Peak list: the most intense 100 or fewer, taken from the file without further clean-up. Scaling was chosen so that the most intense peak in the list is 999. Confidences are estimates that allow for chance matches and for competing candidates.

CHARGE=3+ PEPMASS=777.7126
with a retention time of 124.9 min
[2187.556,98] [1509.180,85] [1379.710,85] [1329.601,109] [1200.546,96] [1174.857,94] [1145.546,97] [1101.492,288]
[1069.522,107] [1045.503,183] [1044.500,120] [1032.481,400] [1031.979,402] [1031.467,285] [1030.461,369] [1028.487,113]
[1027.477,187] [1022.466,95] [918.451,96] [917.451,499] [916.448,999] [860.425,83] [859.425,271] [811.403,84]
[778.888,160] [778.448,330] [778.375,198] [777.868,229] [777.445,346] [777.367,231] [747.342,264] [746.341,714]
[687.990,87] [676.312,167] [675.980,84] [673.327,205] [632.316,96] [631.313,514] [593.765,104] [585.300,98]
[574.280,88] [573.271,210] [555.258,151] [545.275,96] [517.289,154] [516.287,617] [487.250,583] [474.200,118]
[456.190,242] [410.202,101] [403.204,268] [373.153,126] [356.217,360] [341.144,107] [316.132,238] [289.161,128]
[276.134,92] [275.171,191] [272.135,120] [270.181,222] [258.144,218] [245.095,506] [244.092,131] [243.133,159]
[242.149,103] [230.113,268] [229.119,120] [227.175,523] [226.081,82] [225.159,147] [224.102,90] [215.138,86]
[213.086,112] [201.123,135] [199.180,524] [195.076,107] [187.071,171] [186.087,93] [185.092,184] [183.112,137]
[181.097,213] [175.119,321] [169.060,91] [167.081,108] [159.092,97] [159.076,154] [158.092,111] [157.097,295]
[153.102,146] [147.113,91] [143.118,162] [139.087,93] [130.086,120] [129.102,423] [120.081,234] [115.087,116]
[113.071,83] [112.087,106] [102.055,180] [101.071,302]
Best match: GVIPM[+15.9949]AGTVGEGTTQGLDDLNNR - high, 99%
Mods: oxidation on M5; Calculated mass: 2330.1172 Da; Precursor error: -0.5 ppm; Intensity explained: 46%; Backbone bonds with an ion: 13 of 22; Protein: Fructose-bisphosphate aldolase (bma-aldo-1, A0A0H5S7G0); Location: 112-134; Organism: Brugia malayi; Neutral mass: 2330.116 Da; Residues the ladder does not order: G1-V2, P4-A6, G7-T13
What each peak is: 101.07 = imm Q, 102.06 = imm E, 112.09 = imm R-NH3, 129.10 = a2, 139.09 = b2-H2O, 157.10 = b2, 158.09 = y1-NH3, 175.12 = y1, 226.08 = int GEG-H2O, 230.11 = int AGT, 244.09 = int GEG, 258.14 = int GTV, 270.18 = b3, 272.14 = y2-NH3, 289.16 = y2, 316.13 = int PM[+15.9949]A, 373.15 = int PM[+15.9949]AG, 403.20 = y3, 474.20 = int PM[+15.9949]AGT, 516.29 = y4, 517.29 = y4 iso1, 573.27 = int PM[+15.9949]AGTV, 574.28 = int PM[+15.9949]AGTV iso1, 585.30 = b6, 631.31 = y5, 632.32 = y5 iso1, 687.99 = y20+++, 746.34 = y6, 747.34 = y6 iso1, 778.45 = b9-CH4SO, 859.43 = y7, 860.43 = y7 iso1, 916.45 = y8, 917.45 = y8 iso1, 918.45 = y8 iso2, 1022.47 = y20-H2O++, 1027.48 = y9-NH3, 1028.49 = y9-NH3 iso1, 1044.50 = y9, 1145.55 = y10

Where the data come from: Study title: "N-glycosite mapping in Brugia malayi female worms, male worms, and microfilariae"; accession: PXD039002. Sample source (organism): Brugia malayi. Sample conditions: material: whole worms; time: adult male; treatment: PNGase F deglycosylation in 18O water; extract: total tryptic peptides (no enrichment). Digest: trypsin. Mass spectrometer: Q Exactive.